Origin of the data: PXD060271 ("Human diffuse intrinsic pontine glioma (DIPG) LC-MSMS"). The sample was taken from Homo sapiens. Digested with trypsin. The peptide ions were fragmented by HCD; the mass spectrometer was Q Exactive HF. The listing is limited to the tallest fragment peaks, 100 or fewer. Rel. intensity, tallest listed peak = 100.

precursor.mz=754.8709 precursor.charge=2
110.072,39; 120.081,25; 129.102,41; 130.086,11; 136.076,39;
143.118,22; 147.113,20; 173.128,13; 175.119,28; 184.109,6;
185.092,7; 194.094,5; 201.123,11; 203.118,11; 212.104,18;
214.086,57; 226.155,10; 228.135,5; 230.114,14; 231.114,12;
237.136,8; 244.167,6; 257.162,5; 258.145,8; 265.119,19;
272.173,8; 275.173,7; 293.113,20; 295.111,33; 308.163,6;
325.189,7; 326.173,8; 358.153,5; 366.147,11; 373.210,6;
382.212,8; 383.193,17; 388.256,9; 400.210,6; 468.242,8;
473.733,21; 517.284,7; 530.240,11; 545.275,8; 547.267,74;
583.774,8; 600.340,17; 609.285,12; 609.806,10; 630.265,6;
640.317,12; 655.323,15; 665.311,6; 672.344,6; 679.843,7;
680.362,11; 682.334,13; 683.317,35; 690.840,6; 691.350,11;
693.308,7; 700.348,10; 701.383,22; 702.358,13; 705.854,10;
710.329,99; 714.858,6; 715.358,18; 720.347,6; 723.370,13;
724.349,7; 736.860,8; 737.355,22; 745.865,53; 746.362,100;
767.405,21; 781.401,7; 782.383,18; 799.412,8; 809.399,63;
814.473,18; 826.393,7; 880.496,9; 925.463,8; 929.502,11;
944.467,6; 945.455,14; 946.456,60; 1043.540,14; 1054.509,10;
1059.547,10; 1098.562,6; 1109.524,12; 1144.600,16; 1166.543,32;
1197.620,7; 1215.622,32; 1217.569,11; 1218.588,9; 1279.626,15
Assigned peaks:
- 110.07: immonium H
- 136.08: immonium Y
- 175.12: y1
- 212.10: b2-H2O
- 230.11: b2
- 237.14: int(HV)
- 325.19: b3-H2O
- 326.17: b3-NH3
- 358.15: int(GYH)
- 382.21: b4-H2O
- 383.19: b4-NH3
- 400.21: b7^2
- 473.73: y7^2
- 530.24: y4-NH3
- 545.28: b5-H2O
- 547.27: y4
- 583.77: y9^2
- 640.32: y10^2
- 672.34: a6
- 682.33: b6-H2O
- 683.32: b6-NH3
- 690.84: y11^2
- 693.31: y5-NH3
- 700.35: b6
- 710.33: y5
- 745.87: prec-H2O^2
- 746.36: prec-NH3^2
- 781.40: b7-H2O
- 782.38: b7-NH3
- 799.41: b7
- 809.40: y6
- 944.47: b8-H2O
- 945.46: b8-NH3
- 946.46: y7
- 1109.52: y8
- 1166.54: y9
- 1279.63: y10
Leading candidate: QTLGYHVYPTC[+71.0371]R, moderate